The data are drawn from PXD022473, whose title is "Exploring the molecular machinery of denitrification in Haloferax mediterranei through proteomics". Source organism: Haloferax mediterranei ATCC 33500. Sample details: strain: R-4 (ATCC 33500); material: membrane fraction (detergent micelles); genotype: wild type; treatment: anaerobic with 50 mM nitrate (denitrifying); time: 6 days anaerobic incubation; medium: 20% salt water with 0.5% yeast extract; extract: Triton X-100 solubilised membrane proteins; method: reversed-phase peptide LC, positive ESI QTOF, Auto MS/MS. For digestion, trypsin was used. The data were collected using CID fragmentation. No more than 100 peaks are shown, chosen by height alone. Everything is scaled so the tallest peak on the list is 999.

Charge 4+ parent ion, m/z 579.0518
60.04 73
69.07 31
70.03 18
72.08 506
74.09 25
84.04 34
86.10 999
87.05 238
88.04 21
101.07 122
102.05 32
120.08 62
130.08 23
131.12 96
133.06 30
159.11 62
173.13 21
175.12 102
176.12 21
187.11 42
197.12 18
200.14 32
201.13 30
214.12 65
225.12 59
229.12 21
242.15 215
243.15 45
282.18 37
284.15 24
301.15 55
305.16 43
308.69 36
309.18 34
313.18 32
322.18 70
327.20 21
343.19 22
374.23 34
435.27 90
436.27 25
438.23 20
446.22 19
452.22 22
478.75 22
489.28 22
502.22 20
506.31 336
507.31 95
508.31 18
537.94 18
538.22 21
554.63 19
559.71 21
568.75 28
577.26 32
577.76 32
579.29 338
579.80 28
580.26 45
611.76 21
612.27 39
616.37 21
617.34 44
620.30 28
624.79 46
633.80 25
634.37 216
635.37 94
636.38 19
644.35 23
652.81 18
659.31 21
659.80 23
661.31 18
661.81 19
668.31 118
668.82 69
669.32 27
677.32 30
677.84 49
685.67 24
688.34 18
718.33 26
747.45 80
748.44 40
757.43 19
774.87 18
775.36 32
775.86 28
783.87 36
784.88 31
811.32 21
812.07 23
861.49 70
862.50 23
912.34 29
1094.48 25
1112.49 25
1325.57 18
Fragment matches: [(60.04, "Imm-S"), (72.08, "Imm-V"), (86.10, "Imm-L/I"), (87.05, "Imm-N"), (88.04, "Imm-D"), (101.07, "Imm-Q"), (120.08, "Imm-F"), (175.12, "y1+"), (187.11, "internal SV"), (214.12, "internal VN"), (225.12, "b2-NH3+"), (242.15, "b2+"), (243.15, "b2+ isotope"), (305.16, "y2-NH3+"), (313.18, "internal LQA"), (322.18, "y2+"), (343.19, "b3+"), (374.23, "y6++"), (435.27, "y3+"), (436.27, "y3+ isotope"), (489.28, "y4-NH3+"), (506.31, "y4+"), (507.31, "y4+ isotope"), (508.31, "y4+ 2nd isotope"), (568.75, "b11-NH3++"), (577.26, "b11++"), (577.76, "b11++ isotope"), (617.34, "y5-NH3+"), (624.79, "b12-H2O++"), (633.80, "b12++"), (634.37, "y5+"), (635.37, "y5+ isotope"), (636.38, "y5+ 2nd isotope"), (668.31, "b13-H2O++"), (668.82, "b13-H2O++ isotope"), (669.32, "b13-H2O++ 2nd isotope"), (677.32, "b13++"), (718.33, "b14-NH3++"), (747.45, "y6+"), (774.87, "b15-H2O++"), (775.36, "b15-NH3++"), (775.86, "b15-NH3++ isotope"), (783.87, "b15++"), (861.49, "y7+"), (862.50, "y7+ isotope")]
Proposed peptides:
  IQTDADVHGDTISVNLQALFR 99%
PTMs: none; Chemical formula: C100H161N29O34; Monoisotopic mass: 2312.1761 Da; Precursor error: +0.9 ppm; Bonds covered: 12 of 20; Neutral mass: 2312.178 Da